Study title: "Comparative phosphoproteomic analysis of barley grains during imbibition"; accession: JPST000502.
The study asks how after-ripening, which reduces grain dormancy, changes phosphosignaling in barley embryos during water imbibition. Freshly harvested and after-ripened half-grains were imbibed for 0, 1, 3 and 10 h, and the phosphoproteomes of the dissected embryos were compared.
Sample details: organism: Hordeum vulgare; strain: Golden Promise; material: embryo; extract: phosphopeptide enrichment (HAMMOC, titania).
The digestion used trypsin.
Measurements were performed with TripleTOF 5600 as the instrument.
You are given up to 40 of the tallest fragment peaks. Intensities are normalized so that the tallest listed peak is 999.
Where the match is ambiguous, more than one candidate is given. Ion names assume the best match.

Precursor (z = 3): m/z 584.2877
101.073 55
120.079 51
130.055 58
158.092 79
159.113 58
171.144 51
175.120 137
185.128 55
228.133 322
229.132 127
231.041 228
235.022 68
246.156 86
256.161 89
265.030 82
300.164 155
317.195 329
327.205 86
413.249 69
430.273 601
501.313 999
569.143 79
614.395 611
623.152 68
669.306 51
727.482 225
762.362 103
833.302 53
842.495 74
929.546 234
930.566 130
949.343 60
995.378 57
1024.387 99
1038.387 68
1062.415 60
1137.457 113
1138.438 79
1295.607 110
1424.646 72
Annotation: {"a2": 101.07, "y1-NH3": 158.09, "y1": 175.12, "internal LA": 185.13, "b3": 228.13, "y2-NH3": 229.13, "y2": 246.16, "y3-NH3": 300.16, "y3": 317.20, "b4": 327.21, "y4-NH3": 413.25, "y4": 430.27, "y5": 501.31, "y6": 614.40, "y10++": 669.31, "y7": 727.48, "y12++": 762.36, "y8": 842.50, "y9": 929.55, "b8": 1024.39, "b9": 1137.46, "y11": 1424.65}
What it could be:
- GAVVSC(+305.07)SDILALAAR | 90%
Mods: glutathionylation on C6
Error: +1.3 ppm
Bond coverage: 12 of 14
Residues whose order the peaks leave open: G1-V3